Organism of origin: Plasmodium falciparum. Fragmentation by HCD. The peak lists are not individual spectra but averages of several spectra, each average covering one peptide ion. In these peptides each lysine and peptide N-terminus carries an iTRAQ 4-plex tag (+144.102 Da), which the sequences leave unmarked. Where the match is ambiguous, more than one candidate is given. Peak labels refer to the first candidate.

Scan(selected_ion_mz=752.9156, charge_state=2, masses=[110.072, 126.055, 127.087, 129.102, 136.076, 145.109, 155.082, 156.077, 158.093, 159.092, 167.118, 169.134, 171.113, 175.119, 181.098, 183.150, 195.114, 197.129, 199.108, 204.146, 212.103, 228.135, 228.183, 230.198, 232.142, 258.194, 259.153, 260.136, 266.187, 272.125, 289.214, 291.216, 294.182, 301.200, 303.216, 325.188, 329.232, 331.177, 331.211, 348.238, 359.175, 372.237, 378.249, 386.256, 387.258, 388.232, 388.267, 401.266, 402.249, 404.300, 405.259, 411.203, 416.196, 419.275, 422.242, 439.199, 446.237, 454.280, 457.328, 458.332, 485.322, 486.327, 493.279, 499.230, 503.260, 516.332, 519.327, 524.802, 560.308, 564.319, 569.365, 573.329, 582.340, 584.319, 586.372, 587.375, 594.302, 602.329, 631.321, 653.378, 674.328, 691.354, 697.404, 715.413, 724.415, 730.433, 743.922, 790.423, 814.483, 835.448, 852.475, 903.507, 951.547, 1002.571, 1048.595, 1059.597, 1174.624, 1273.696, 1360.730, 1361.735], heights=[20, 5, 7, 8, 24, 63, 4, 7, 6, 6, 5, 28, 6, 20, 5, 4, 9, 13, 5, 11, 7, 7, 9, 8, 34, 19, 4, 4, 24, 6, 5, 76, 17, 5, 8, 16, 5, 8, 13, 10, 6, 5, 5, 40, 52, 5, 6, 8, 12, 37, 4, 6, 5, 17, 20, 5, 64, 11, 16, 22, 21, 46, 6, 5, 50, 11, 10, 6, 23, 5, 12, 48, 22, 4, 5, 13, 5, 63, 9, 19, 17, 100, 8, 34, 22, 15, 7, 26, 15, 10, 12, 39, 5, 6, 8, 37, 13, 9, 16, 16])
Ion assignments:
175.119 y1
594.302 y6
691.354 y7
790.423 y8
903.507 y9
1002.571 y10
1059.597 y11
1174.624 y12
1273.696 y13
232.142 b1
331.211 b2
446.237 b3
503.260 b4
602.329 b5
715.413 b6
814.483 b7
158.093 y1-17
674.328 y7-17
493.279 y10-17(2+)
584.319 b5-18
697.404 b6-18
204.146 a1
303.216 a2
212.103 int(PGG)
272.125 int(VDG)
359.175 int(PGGF)
416.196 int(PGGFG)
145.109 whole tag
Best hit: SVDGVLVPGGFGTR [0.99]
Formula: C64[13C]3H109N18[15N]O20
Monoisotopic mass: 1503.8167 Da
Bond coverage: 9 of 13